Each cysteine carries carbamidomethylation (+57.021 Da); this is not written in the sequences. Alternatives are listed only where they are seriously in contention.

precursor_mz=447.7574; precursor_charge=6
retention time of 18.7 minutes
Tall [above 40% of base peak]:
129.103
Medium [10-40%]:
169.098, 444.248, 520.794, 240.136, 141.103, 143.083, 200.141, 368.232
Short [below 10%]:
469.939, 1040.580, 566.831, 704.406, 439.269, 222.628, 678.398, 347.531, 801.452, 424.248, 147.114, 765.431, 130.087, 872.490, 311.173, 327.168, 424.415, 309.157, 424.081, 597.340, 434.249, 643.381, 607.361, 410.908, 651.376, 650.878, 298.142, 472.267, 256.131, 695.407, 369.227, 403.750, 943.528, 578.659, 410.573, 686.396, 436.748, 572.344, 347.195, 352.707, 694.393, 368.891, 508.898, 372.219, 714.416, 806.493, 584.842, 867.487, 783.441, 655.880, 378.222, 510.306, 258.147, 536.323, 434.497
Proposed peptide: AAPAAKPAAAKPASAPAAKPAASAAKPAEK
Match confidence: firm, 99%
Formula: C119H201N35O35 | Calculated monoisotopic mass: 2680.5024 Da | Precursor mass error: -0.6 ppm | Share of listed intensity explained: 85% | Protein match: 60S ribosomal protein L23a (LOC113507000, A0A7E5WZK0) | Residues: 62-91 | Species: Trichoplusia ni | Measured neutral mass: 2680.501 Da | Order taken from the database: A5-K6, A9-K11, P12-A13, S14-A15, A28-E29
Assigned peaks:
129.103,y1-H2O
130.087,y1-NH3
141.103,internal AP-CO
143.083,b2
147.114,y1
169.098,internal AP
200.141,internal AK
222.628,y4++
240.136,b3
256.131,internal PAS
258.147,y2-H2O
298.142,internal PAE
311.173,b4
327.168,internal PASA
347.195,y3
347.531,y11+++
368.232,internal PAAK
424.081,y28^6
424.248,y28^6 13C
424.415,y28^6 13C2
436.748,y9++
439.269,internal PAAAK
444.248,y4
469.939,y15+++
472.267,y10++
510.306,b6
520.794,y11++
536.323,internal PAAKPA
572.344,y5
578.659,y19+++
584.842,y12++
607.361,b7
643.381,y6
655.880,y14++
678.398,b8
686.396,b16++
695.407,y15-H2O++
704.406,y15++
714.416,y7
783.441,y17++
801.452,y8
867.487,y19++
872.490,y9
943.528,y10
1040.580,y11

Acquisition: Derived from Trichoplusia ni. Conditions of this sample: strain: High Five cells; material: purified recombinant human UBR4/KCMF1/CALM1 complex with copurified insect proteins; extract: HisTrap affinity and size-exclusion purification. The digest was prepared with trypsin. Which instrument and fragmentation? Orbitrap Exploris 480 and HCD.